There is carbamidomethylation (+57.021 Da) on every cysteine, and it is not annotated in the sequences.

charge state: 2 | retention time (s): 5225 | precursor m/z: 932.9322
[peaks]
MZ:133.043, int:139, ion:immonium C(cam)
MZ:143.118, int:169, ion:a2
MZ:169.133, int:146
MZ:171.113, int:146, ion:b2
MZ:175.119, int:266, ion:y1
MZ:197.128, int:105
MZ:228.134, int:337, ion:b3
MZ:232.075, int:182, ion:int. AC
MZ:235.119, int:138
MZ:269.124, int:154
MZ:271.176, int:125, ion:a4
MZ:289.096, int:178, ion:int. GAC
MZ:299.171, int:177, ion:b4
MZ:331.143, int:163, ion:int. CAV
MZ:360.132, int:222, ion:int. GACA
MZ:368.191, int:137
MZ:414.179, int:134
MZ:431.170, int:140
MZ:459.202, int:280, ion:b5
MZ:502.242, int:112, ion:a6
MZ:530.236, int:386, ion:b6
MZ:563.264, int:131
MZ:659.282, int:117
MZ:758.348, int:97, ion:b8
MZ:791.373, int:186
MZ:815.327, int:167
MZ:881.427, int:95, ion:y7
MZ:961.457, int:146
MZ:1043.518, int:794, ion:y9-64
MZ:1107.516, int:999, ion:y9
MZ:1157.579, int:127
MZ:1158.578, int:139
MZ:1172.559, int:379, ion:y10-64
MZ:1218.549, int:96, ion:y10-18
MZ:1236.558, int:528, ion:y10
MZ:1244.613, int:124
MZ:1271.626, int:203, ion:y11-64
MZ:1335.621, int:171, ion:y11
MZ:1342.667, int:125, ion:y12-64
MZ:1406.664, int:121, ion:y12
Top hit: AVGACAVEPESMM(+15.99)IIDR
Reliability: 50%
Alternative assignments: AVGACAVEPESM(+15.99)MIIDR (confidence 45%)
Same sequence; the site is what is uncertain.
Source protein: Outer dynein arm-docking complex subunit 2 (ODAD2, Q5T2S8) | Location: 820-836 | Taxon: Homo sapiens

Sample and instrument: Taxon: Homo sapiens. Sample conditions: material: ejaculated spermatozoa. The protease here was trypsin. The fragmentation method was HCD.